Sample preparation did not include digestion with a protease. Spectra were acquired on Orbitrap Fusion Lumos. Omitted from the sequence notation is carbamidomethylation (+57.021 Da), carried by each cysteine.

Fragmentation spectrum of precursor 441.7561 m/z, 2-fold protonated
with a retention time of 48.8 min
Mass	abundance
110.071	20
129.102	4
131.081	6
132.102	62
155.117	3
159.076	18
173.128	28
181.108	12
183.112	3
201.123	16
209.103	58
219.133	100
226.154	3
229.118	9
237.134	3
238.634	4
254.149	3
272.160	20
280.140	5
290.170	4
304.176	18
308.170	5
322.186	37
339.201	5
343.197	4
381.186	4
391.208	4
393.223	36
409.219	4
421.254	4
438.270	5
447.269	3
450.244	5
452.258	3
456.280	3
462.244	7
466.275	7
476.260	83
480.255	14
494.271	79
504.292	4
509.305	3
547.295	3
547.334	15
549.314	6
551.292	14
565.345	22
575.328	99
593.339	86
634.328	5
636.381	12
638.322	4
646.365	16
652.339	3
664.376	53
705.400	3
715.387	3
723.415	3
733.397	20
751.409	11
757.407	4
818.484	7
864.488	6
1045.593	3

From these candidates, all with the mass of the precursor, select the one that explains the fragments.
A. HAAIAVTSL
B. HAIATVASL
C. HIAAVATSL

Candidate B: HAIATVASL. How many b and y ions match? 7 for A, 10 for B and 6 for C.

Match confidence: 99%
Identified fragments: y2 at 219.133, b6-H2O at 575.328, b6 at 593.339, b5-H2O at 476.260, b5 at 494.271, y1 at 132.102, b2 at 209.103, b7 at 664.376, b3 at 322.186, b4 at 393.223, a6 at 565.345, y3-H2O at 272.160, b8-H2O at 733.397, Imm-H at 110.071, int. AS at 159.076, b3-H2O at 304.176, b7-H2O at 646.365, y2-H2O at 201.123, a7 at 636.381, a2 at 181.108, b8 at 751.409, a5 at 466.275, int. AS-CO at 131.081, y3 at 290.170, b5-H2O++ at 238.634, int. ATVA at 343.197, a8 at 723.415